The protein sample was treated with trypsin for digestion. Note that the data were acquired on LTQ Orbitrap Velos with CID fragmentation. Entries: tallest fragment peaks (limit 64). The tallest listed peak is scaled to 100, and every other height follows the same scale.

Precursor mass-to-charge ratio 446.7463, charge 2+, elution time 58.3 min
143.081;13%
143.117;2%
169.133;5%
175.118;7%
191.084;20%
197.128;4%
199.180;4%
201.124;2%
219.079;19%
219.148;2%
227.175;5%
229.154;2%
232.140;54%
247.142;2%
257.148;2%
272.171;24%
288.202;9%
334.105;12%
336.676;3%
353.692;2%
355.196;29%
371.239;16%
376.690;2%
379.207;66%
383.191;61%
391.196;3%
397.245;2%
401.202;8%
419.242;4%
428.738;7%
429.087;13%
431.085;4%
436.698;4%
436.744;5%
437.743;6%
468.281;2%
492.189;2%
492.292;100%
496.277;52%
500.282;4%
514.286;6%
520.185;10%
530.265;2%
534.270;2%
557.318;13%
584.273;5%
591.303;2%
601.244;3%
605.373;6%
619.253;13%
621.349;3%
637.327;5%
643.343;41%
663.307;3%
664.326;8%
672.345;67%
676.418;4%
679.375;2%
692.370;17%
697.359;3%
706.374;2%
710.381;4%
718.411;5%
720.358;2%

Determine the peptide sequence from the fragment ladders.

Precursor: m/z 446.7463; charge: 2+; neutral mass: 891.478 Da.

The y series is read from the C-terminus and starts from water plus a proton (19.018):
y1 175.118: +156.100 = R
y2 232.140: +57.022 = G
y3 379.207: +147.067 = F
y4 492.292: +113.085 = L/I
y5 605.373: +113.081 = L/I
y6 676.418: +71.045 = A
From the end of the y ladder to the whole peptide (MH+): 216.07 = a gap that fits D + T, or E + S (order open)

Series: b; read from: N-terminus; start: a proton (1.007):
b? 401.202: +400.195 = a gap (residues unknown)
b? 514.286: +113.084 = L/I
Step from the last b ion to MH+ less water: 360.19 = a gap (residues unknown)

What the steps support is (216.07 Da)ALLFGR; they leave the rest open. L = Leu or Ile.

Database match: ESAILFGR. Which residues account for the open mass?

216.07: ES, 216.075 by calculation
The peptide's calculated mass is 891.481 Da.

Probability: 99%
Fragment matches: y1 = 175.118, IL-CO internal = 199.180, IL internal = 227.175, y2 = 232.140, y3 = 379.207, b4-H2O = 383.191, b4 = 401.202, p-H2O++ = 437.743, y4 = 492.292, b5-H2O = 496.277, b5 = 514.286, y5 = 605.373, b6-H2O = 643.343, y6 = 676.418